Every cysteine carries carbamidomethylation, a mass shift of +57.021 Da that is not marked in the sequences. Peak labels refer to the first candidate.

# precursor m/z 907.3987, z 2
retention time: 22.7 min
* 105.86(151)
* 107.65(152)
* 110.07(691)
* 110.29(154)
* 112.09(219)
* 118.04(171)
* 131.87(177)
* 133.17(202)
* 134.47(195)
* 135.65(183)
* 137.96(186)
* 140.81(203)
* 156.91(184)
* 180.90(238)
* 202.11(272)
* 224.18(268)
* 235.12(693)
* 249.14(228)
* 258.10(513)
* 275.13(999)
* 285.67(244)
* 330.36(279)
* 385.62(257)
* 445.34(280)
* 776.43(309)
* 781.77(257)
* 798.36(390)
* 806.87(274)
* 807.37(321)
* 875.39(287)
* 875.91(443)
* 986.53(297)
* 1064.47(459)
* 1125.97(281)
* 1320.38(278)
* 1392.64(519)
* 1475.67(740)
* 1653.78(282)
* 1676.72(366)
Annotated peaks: 1064.47 [y9] | 1392.64 [y12] | 1676.72 [y14] | 275.13 [b2] | 1475.67 [y13-CH4SO] | 875.39 [parent-CH4SO++] | 110.07 [imm. H] | 112.09 [imm. R-NH3]
Match: HHM[Oxidation]NTICTSGLCPNR (fairly confident)
Modified residues: oxidation on M3; Molecular formula: C71H116N26O24S3; Mass error: +0.6 ppm; Backbone bonds with an ion: 4 of 14; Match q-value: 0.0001; Precursor neutral mass: 1812.783 Da

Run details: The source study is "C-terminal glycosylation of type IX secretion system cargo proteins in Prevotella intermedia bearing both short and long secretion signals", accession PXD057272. Species of origin: Prevotella intermedia ATCC 25611 = DSM 20706. The enzyme used for digestion was trypsin. Instrument for these spectra: Orbitrap Fusion Lumos.